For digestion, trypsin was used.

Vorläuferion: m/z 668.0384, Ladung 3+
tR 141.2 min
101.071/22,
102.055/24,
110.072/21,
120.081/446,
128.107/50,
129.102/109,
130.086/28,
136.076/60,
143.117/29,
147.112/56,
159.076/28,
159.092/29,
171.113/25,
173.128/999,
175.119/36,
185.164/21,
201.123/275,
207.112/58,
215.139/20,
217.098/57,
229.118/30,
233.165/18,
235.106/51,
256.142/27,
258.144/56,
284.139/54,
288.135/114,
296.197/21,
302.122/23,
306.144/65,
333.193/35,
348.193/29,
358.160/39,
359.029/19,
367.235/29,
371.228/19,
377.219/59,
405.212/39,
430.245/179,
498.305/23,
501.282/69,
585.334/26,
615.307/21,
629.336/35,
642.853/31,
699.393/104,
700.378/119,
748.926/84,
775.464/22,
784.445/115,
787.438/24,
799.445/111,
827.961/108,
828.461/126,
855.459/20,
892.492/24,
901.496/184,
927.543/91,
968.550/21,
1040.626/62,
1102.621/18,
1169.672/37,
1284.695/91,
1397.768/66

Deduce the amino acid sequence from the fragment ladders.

Precursor neutral mass is 2001.093 Da (m/z 668.0384, charge state 3+).

Take water plus a proton (19.018) as the start and read the y series from the C-terminus:
y1 147.112: +128.094 = K
y2 333.193: +186.081 = W
y3 430.245: +97.052 = P
y4 501.282: +71.037 = A
y5 629.336: +128.054 = Q
y6 700.378: +71.042 = A
y7 799.445: +99.067 = V
y8 927.543: +128.098 = K
y9 1040.626: +113.083 = L/I
y10 1169.672: +129.046 = E
y11 1284.695: +115.023 = D
y12 1397.768: +113.073 = L/I
Last y ion to whole peptide (MH+): 604.33 = a gap (residues unknown)

Series: b; read from: N-terminus; start: a proton (1.007):
b2 201.123: +200.116 = a gap that fits L/I + S, or T + V (order open)
b3 348.193: +147.070 = F

Between the cleavages of b 348.193 and y 1397.768, by the precursor mass: 257.15 = a gap that fits E + K, or R + T (order open)

Result: [gap 200.116]F[gap 257.15]LDELKVAQAPWK, incomplete where a mass is shown. Leu and Ile weigh the same, so both are written L.

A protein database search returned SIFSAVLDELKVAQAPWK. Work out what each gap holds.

SI weighs 200.116, for the gap of 200.116.
SAV weighs 257.138, for the gap of 257.15.
Peptide mass: 2001.094 Da (calculated).

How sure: 0.99
Assigned peaks: 101.071 [Q immonium], 102.055 [E immonium], 120.081 [F immonium], 129.102 [y1-H2O], 130.086 [y1-NH3], 143.117 [internal AV-CO], 147.112 [y1], 159.076 [internal SA], 159.092 [W immonium], 171.113 [internal AV], 173.128 [a2], 201.123 [b2], 207.112 [y3-NH3++], 217.098 [internal FS-H2O], 229.118 [internal LD], 235.106 [internal FS], 256.142 [internal PW-CO], 258.144 [internal SAV], 284.139 [internal PW], 288.135 [internal FSA-H2O], 306.144 [internal FSA], 333.193 [y2], 348.193 [b3], 358.160 [internal LDE], 371.228 [internal ELK], 405.212 [internal FSAV], 430.245 [y3], 501.282 [y4], 585.334 [y10++], 629.336 [y5], 642.853 [y11++], 699.393 [y12++], 700.378 [y6], 748.926 [y13++], 784.445 [y14++], 799.445 [y7], 827.961 [y15++], 828.461 [y15++ isotope], 892.492 [y16-H2O++], 901.496 [y16++], 927.543 [y8], 1040.626 [y9], 1169.672 [y10], 1284.695 [y11], 1397.768 [y12]